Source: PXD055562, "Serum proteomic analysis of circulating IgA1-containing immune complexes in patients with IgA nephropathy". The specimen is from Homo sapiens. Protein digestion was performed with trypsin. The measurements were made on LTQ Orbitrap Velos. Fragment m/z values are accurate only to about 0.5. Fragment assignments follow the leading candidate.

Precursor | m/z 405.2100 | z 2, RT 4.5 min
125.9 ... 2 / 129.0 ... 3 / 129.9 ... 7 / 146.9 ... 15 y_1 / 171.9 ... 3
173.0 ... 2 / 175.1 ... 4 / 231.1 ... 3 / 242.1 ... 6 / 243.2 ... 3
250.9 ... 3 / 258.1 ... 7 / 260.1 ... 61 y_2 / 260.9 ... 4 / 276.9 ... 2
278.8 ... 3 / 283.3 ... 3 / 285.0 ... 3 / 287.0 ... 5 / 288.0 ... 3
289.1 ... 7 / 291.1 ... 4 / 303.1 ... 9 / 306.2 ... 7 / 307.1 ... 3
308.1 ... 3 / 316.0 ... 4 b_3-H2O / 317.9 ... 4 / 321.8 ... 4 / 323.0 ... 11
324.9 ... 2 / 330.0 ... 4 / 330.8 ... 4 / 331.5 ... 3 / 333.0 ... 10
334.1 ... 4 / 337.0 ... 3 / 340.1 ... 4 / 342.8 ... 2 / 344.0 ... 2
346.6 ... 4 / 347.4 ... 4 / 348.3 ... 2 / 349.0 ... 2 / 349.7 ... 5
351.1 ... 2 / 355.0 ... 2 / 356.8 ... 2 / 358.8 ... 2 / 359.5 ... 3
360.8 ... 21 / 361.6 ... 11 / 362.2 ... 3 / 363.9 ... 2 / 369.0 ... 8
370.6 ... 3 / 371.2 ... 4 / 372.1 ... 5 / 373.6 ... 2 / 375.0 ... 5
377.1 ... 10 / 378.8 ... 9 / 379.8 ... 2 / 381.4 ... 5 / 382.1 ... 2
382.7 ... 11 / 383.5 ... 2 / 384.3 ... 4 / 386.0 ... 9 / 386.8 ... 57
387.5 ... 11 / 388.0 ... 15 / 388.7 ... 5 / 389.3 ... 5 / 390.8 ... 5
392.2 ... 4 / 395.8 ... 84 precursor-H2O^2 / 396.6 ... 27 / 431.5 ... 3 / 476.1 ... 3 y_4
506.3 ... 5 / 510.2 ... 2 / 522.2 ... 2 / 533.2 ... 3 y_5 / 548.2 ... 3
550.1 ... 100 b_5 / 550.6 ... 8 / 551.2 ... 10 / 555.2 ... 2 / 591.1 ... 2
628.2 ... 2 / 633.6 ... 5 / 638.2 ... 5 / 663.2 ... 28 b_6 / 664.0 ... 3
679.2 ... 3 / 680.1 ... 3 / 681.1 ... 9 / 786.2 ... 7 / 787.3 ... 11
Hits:
#1 FEGDTLK | toss-up, 50%
#2 PHADELK | long shot, 20%
The evidence is split between these peptides.